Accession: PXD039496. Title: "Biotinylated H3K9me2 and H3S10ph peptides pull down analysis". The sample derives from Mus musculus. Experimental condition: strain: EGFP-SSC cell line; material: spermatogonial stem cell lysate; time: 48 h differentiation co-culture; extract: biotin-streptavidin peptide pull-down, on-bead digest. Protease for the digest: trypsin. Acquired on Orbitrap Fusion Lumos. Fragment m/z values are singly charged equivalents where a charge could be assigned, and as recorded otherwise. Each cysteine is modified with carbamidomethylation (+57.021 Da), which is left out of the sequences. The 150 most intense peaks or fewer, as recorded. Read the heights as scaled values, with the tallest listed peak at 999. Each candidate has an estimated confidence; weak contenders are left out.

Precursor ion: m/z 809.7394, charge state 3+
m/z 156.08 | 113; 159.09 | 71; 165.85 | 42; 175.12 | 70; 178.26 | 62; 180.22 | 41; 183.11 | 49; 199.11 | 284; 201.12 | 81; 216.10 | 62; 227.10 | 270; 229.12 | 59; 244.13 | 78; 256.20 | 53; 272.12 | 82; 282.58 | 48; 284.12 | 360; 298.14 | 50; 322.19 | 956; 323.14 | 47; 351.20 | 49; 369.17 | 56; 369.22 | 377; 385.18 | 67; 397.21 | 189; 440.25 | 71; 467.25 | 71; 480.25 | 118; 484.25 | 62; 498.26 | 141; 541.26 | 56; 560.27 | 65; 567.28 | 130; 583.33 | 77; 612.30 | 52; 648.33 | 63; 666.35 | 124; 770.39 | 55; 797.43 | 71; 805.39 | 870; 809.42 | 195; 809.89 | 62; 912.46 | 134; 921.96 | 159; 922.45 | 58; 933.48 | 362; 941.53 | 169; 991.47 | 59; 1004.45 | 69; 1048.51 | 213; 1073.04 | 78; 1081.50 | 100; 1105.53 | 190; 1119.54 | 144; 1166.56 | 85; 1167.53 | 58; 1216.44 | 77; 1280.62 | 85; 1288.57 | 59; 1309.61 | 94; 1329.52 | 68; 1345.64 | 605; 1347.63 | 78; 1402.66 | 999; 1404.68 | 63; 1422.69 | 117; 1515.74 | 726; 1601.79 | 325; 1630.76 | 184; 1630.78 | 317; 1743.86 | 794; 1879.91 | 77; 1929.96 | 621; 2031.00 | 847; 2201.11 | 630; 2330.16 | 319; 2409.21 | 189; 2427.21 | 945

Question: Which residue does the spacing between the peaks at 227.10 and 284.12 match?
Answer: The spacing of 57.02 matches glycine (G), whose residue mass is 57.02.

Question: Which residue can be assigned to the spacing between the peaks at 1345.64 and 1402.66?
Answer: Measured gap 57.02 versus residue mass 57.02: a match to glycine (G).

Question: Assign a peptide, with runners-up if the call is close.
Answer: {"PEGLTSVIDLGPEADKPEAADFR": "99%"}

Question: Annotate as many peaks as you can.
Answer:
y1+	175.12
a2+	199.11
ID-CO internal	201.12
b2+	227.10
ID internal	229.12
DK internal	244.13
EAA internal	272.12
b3+	284.12
y2+	322.19
a4+	369.22
b4+	397.21
y8++	467.25
b5-H2O+	480.25
b5+	498.26
PEADK internal	541.26
y10++	560.27
b6-H2O+	567.28
b7-H2O+	666.35
b8+	797.43
y7+	805.39
b9+	912.46
y17++	921.96
y8+	933.48
y9+	1048.51
y10+	1119.54
y12+	1345.64
y13+	1402.66
y14+	1515.74
y15+	1630.78
y16+	1743.86
y18+	1929.96
y19+	2031.00
y21+	2201.11
y22+	2330.16
prec+	2427.21

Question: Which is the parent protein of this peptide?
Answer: Nucleolar protein 6 (Nol6, Q8R5K4), residues 564 to 586.

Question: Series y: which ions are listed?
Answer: y1, y2, y7, y8, y9, y10, y12, y13, y14, y15, y16, y17, y18, y19, y21 and y22.

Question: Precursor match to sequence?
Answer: Theoretical m/z = 809.7395, thus error = -0.1 ppm.

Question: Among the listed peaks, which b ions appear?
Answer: b2, b3, b4, b5, b8 and b9.